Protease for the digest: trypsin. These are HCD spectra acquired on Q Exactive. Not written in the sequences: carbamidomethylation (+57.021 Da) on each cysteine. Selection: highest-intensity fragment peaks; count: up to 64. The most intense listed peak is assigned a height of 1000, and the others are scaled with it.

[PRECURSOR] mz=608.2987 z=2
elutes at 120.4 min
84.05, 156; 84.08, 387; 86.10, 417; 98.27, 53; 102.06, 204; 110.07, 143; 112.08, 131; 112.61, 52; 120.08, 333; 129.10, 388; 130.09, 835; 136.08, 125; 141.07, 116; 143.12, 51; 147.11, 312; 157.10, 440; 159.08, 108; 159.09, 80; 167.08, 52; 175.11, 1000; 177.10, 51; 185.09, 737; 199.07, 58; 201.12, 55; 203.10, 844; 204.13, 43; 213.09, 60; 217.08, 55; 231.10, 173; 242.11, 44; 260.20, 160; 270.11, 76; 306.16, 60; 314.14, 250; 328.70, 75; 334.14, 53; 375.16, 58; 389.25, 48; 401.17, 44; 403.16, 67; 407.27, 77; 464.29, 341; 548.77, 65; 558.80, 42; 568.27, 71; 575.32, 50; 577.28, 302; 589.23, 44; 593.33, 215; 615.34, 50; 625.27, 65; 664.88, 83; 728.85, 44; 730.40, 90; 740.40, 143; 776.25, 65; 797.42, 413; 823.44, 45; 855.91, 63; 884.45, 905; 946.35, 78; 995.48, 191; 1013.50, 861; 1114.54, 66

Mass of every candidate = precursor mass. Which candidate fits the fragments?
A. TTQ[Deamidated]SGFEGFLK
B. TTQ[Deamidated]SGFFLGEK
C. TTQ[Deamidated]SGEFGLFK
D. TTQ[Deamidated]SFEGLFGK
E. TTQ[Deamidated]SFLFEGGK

A, which is TTQ[Deamidated]SGFEGFLK.

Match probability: 99%
Assigned peaks:
- y1+, 147.11
- y2+, 260.20
- y3+, 407.27
- y4+, 464.29
- y5+, 593.33
- y6+, 740.40
- y7+, 797.42
- y8+, 884.45
- y9+, 1013.50
- y10+, 1114.54
- b2+, 203.10
- y1-H2O+, 129.10
- y1-NH3+, 130.09
- y3-H2O+, 389.25
- y5-H2O+, 575.32
- y9-H2O+, 995.48
- y10-H2O++, 548.77
- b2-H2O+, 185.09
- b3-H2O+, 314.14
- b4-H2O+, 401.17
- a2+, 175.11
- int. Q[Deamidated]S-H2O, 199.07
- int. TQ[Deamidated]-H2O, 213.09
- int. Q[Deamidated]S, 217.08
- int. TQ[Deamidated], 231.10
- int. GFE, 334.14
- imm. E-H2O, 84.05
- imm. K-NH3, 84.08
- imm. L/I, 86.10
- imm. E, 102.06
- imm. F, 120.08